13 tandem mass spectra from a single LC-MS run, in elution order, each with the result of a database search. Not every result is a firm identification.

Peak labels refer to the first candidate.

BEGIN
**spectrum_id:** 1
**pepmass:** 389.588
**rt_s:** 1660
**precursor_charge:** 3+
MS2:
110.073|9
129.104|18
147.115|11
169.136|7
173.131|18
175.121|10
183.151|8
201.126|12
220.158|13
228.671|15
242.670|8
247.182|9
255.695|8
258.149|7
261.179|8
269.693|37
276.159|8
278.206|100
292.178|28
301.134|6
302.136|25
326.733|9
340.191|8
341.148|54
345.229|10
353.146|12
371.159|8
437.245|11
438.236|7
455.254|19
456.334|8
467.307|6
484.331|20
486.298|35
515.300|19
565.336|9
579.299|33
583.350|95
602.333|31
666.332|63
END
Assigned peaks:
147.115	y1
276.159	y2
486.298	y4
583.350	y5
292.178	y5^2+
129.104	b2^2+
484.331	b4
242.670	b4^2+
258.149	y2-H2O
565.336	y5-H2O
467.307	b4-NH3
456.334	a4
340.191	internal PLE
437.245	internal PPLE
Candidate sequences:
1. KKQVVPPLEK at M+1 (prob. 99%)

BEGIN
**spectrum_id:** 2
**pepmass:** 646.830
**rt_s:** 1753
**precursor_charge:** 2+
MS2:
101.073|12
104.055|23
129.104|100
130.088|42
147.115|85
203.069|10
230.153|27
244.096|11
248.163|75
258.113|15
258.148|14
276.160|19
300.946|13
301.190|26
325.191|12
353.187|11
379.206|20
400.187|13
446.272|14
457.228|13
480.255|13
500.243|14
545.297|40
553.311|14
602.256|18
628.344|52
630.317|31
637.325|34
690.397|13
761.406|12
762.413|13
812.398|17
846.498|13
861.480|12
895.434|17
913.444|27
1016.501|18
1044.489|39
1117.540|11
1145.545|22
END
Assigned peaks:
147.115	y1
248.163	y2
379.206	y3
480.255	y4
690.397	y6
846.498	y7
545.297	y9^2+
203.069	b2
602.256	b5
812.398	b7
913.444	b8
457.228	b8^2+
1044.489	b9
1145.545	b10
129.104	y1-H2O
130.088	y1-NH3
230.153	y2-H2O
895.434	b8-H2O
1016.501	a9
1117.540	a10
637.325	p-H2O^2+
244.096	internal DQ
101.073	Q immonium
104.055	M immonium
Candidate sequences:
1. SDQDRPLTMTK at M+1 (prob. 99%)

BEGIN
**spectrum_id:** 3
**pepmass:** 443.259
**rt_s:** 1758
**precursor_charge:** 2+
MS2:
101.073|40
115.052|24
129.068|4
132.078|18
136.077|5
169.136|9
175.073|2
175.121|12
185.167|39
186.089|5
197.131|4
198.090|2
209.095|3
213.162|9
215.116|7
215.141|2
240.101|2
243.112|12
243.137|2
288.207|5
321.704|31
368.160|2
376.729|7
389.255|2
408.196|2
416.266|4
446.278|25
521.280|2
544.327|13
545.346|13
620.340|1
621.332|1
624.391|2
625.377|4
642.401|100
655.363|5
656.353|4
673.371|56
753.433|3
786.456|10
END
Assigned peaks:
175.121	y1
288.207	y2
389.255	y3
446.278	y4
545.346	y5
642.401	y6
321.704	y6^2+
115.052	b2
243.112	b3
624.391	y6-H2O
625.377	y6-NH3
753.433	y7-NH3
376.729	y7-H2O^2+
215.116	a3
169.136	internal PV-CO
186.089	internal GQ
197.131	internal PV
215.141	internal TL
101.073	Q immonium
Candidate sequences:
1. GGQPVGTLR at M+1 (prob. 99%)

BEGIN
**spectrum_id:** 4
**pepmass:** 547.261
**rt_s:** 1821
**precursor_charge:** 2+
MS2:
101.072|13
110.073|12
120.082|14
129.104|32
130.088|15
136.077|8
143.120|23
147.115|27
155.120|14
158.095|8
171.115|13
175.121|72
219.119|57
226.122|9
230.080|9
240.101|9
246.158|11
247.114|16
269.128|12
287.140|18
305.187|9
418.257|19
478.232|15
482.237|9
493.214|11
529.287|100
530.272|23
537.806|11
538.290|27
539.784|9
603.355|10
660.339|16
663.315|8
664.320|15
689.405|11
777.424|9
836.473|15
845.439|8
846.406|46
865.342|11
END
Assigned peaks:
175.121	y1
246.158	y2
660.339	y6
846.406	y8
247.114	b2
158.095	y1-NH3
219.119	a2
Candidate sequences:
1. M[Oxidation]VGEGIDEAR at M+1 (prob. 70%)

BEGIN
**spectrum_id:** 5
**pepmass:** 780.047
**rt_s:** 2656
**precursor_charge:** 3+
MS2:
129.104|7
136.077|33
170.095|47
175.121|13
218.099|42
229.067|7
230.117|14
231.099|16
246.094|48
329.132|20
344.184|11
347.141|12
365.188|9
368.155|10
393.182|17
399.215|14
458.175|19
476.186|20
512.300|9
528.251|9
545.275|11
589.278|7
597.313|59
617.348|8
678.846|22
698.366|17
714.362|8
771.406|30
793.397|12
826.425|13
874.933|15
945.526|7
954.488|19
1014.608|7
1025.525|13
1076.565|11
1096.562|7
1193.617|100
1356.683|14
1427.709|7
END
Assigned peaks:
175.121	y1
399.215	y3
512.300	y4
698.366	y6
826.425	y7
954.488	y8
1025.525	y9
1096.562	y10
1193.617	y11
597.313	y11^2+
1356.683	y12
678.846	y12^2+
1427.709	y13
714.362	y13^2+
793.397	y15^2+
874.933	y16^2+
246.094	b2
347.141	b3
476.186	b4
589.278	b5
229.067	b2-NH3
329.132	b3-H2O
458.175	b4-H2O
218.099	a2
230.117	internal SAA
231.099	internal TE
344.184	internal TEI
393.182	internal YSAA
136.077	Y immonium
Candidate sequences:
1. NMTEIYSAAYPAAQQGEISHR at M+1 (prob. 99%)

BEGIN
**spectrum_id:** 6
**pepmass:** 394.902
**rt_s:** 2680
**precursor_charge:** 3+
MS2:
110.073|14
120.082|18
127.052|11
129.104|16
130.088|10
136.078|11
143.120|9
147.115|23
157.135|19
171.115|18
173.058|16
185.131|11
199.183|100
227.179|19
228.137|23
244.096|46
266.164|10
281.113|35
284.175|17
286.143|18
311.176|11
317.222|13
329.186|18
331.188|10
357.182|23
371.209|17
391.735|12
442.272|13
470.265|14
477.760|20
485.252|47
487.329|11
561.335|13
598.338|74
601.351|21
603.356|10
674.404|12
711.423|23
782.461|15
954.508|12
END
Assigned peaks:
147.115	y1
284.175	y2
371.209	y3
485.252	y4
598.338	y5
711.423	y6
782.461	y7
391.735	y7^2+
954.508	y9
477.760	y9^2+
227.179	b2
470.265	b5
129.104	y1-H2O
130.088	y1-NH3
266.164	y2-H2O
199.183	a2
442.272	a5
143.120	internal LG-CO
157.135	internal AL-CO
171.115	internal LG
173.058	internal GD
185.131	internal AL
228.137	internal LN
244.096	internal GDA
286.143	internal LGD
357.182	internal LGDA
110.073	H immonium
Candidate sequences:
1. LLGDALLNSHK at M+2 (prob. 99%)

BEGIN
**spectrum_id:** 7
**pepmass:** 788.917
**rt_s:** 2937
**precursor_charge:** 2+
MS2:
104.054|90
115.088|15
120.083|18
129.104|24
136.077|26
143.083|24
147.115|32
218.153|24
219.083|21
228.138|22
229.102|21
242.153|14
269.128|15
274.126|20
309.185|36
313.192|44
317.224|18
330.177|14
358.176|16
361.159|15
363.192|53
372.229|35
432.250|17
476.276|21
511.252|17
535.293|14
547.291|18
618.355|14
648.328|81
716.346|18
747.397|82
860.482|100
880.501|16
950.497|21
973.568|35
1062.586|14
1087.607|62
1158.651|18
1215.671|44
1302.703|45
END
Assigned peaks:
147.115	y1
218.153	y2
317.224	y3
432.250	y4
648.328	y6
747.397	y7
860.482	y8
973.568	y9
1087.607	y10
1158.651	y11
1215.671	y12
1302.703	y13
143.083	b2
274.126	b3
361.159	b4
716.346	b8
129.104	y1-H2O
115.088	a2
219.083	internal MS
228.138	internal NL
104.054	M immonium
Candidate sequences:
1. AAMSGANLLVTDDVAK at M+1 (prob. 99%)

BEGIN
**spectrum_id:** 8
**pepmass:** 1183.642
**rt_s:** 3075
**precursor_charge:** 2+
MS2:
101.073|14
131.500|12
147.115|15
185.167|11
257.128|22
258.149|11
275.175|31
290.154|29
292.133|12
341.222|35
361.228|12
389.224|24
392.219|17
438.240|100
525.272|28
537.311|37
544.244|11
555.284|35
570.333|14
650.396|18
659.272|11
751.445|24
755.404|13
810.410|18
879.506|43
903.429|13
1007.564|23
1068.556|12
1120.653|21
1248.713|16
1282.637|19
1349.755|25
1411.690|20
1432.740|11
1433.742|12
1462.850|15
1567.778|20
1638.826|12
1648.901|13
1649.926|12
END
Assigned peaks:
147.115	y1
275.175	y2
438.240	y3
537.311	y4
650.396	y5
751.445	y6
879.506	y8
1007.564	y9
1120.653	y10
1248.713	y11
1349.755	y12
1462.850	y13
1648.901	y15
341.222	b3
570.333	b5
903.429	b8
258.149	y2-NH3
1068.556	y19-NH3^2+
185.167	a2
257.128	internal QQ
292.133	internal YQ
101.073	Q immonium
Candidate sequences:
1. VIQQTM[Oxidation]GELTQLQGATLVYQK at M+1 (prob. 99%)

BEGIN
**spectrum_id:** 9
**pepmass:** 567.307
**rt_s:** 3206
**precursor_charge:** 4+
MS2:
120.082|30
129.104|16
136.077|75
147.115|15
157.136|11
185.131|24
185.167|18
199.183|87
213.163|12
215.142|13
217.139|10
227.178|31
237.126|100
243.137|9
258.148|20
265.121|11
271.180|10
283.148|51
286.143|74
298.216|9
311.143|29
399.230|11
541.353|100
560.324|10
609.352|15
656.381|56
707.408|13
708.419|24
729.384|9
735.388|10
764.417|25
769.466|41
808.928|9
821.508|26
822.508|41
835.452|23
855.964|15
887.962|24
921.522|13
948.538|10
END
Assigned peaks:
147.115	y1
735.388	y12^2+
808.928	y13^2+
887.962	y15^2+
227.178	b2
129.104	y1-H2O
855.964	y15-CH4SO^2+
199.183	a2
120.082	F immonium
136.077	Y immonium
Candidate sequences:
1. IITYGTFDM[Oxidation]LHYGHINLLK at M+1 (prob. 80%)

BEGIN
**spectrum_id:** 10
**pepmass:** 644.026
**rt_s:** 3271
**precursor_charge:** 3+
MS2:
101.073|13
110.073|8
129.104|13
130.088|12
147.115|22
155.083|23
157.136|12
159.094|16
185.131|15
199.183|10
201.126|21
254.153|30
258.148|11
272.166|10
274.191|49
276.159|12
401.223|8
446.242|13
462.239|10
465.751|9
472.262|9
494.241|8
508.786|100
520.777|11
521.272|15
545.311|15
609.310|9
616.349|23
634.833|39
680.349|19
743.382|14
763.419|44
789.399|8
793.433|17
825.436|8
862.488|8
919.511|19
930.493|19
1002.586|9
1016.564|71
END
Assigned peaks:
147.115	y1
129.104	y1-H2O
130.088	y1-NH3
472.262	y8-H2O^2+
159.094	W immonium
Candidate sequences:
1. WIDQALQLATQNRFPK at M+1 (prob. 35%)

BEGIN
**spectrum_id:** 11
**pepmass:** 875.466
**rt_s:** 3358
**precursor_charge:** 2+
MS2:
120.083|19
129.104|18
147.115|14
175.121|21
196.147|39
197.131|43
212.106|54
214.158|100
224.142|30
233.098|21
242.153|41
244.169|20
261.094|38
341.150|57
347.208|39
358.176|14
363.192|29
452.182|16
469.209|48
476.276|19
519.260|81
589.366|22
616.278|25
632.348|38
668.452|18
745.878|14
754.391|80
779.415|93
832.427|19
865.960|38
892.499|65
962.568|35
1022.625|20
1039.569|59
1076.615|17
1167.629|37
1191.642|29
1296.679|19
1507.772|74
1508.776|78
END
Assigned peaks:
175.121	y1
347.208	y3
519.260	y5
632.348	y6
779.415	y7
892.499	y8
1039.569	y9
1167.629	y10
1296.679	y11
1507.772	y13
754.391	y13^2+
242.153	b2
745.878	y13-NH3^2+
224.142	b2-H2O
214.158	a2
865.960	p-H2O^2+
212.106	internal PN
341.150	internal PNE
469.209	internal PNEQ
616.278	internal PNEQF
120.083	F immonium
1508.776	y13 isotope
Candidate sequences:
1. QLPNEQFIFIGDTAR at M+1 (prob. 99%)

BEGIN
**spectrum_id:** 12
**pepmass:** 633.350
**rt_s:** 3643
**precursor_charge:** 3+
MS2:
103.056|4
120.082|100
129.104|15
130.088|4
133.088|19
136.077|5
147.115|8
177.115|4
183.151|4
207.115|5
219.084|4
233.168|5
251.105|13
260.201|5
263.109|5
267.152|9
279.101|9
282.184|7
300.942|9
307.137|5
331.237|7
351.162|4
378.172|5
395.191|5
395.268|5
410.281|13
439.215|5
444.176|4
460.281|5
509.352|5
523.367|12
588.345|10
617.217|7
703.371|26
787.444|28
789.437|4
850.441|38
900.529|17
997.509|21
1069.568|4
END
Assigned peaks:
147.115	y1
260.201	y2
331.237	y3
460.281	y4
588.345	y5
703.371	y6
850.441	y7
997.509	y8
279.101	b2
378.172	b3
787.444	b7
900.529	b8
129.104	y1-H2O
130.088	y1-NH3
251.105	a2
282.184	internal PIA
395.268	internal PIAI
410.281	internal KPIA
444.176	internal DQEA
120.082	F immonium
136.077	Y immonium
Candidate sequences:
1. DYVKPIAIFFDQEALK at M+1 (prob. 99%)

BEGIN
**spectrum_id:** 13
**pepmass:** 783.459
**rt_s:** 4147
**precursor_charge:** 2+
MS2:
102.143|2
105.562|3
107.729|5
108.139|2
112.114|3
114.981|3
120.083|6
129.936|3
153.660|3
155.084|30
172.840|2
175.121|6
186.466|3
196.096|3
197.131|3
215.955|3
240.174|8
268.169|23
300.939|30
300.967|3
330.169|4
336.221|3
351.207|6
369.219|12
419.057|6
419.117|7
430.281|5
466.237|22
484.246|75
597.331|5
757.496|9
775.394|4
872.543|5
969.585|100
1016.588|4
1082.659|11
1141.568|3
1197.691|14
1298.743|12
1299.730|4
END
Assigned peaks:
175.121	y1
430.281	y4
757.496	y7
872.543	y8
969.585	y9
1082.659	y10
1197.691	y11
1298.743	y12
155.084	b2
268.169	b3
369.219	b4
484.246	b5
597.331	b6
351.207	b4-H2O
466.237	b5-H2O
240.174	a3
330.169	internal ITD
Candidate sequences:
1. [Delta:H(2)C(2)]-AGITDLPDTLLAAIR (prob. 90%)

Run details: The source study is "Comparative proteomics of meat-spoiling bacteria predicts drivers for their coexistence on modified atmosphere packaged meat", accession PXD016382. Experimental condition: material: bacterial cells; medium: meat simulation medium; time: exponential growth phase. Proteins were subjected to digestion with trypsin. The spectra come from Q Exactive HF-X, and fragmentation was by HCD.